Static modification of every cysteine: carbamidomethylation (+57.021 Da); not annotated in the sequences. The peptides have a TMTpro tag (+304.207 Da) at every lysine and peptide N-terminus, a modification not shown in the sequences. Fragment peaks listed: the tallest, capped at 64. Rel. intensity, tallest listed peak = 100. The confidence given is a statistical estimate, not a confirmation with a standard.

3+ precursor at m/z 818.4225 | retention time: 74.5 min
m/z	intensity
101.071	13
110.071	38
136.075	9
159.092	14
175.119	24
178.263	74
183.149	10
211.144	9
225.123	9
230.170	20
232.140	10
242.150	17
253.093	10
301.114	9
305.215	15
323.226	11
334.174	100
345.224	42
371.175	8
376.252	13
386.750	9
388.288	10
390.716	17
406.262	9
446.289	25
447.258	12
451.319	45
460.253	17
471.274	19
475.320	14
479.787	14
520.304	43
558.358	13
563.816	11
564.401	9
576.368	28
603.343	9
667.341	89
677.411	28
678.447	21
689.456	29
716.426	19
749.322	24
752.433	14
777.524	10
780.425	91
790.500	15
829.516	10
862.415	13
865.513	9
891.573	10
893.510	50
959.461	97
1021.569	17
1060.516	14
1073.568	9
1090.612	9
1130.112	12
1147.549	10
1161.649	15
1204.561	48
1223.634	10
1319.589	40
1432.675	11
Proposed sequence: TNM[Oxidation]LLQLDGSTPICEDIGR - very likely, 90%
Calculated monoisotopic mass: 2452.2263 Da; Precursor error: +7.9 ppm; Bond coverage: 17 of 18; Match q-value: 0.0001; Species: Mus musculus
Peak labels:
imm. Q	101.071
y1	175.119
internal-PI-28	183.149
internal-PI	211.144
y2	232.140
internal-LQ	242.150
intact tag	305.215
y3	345.224
internal-PIC	371.175
b1	406.262
y4	460.253
b2	520.304
b3-64	603.343
b3	667.341
b4-64	716.426
y6	749.322
a4	752.433
b4	780.425
b5-64	829.516
y7	862.415
a5	865.513
b5	893.510
y8	959.461
b6	1021.569
y9	1060.516
y10	1147.549
y11	1204.561
y12	1319.589
y13	1432.675
Probably co-isolated: GTLTLQGDALSQADVNLK, charge 3, m/z 818.14; its peaks: y1 451.319, y2 564.401, b3 576.368, b4 677.411, y3 678.447, b5 790.500, b8 1090.612, b9 1161.649

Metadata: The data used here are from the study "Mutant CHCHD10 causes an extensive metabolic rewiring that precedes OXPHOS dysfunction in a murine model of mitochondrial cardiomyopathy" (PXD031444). The sample was sourced from Mus musculus. The study asks how mutant CHCHD10 drives metabolic rewiring and the mitochondrial integrated stress response in the heart before bioenergetic failure. Heart tissue from CHCHD10 knock-in mutant mice and wild-type controls was profiled by proteomics. Sample conditions: material: heart. Digestion: trypsin. How were the spectra acquired? On Orbitrap Fusion Lumos, using HCD.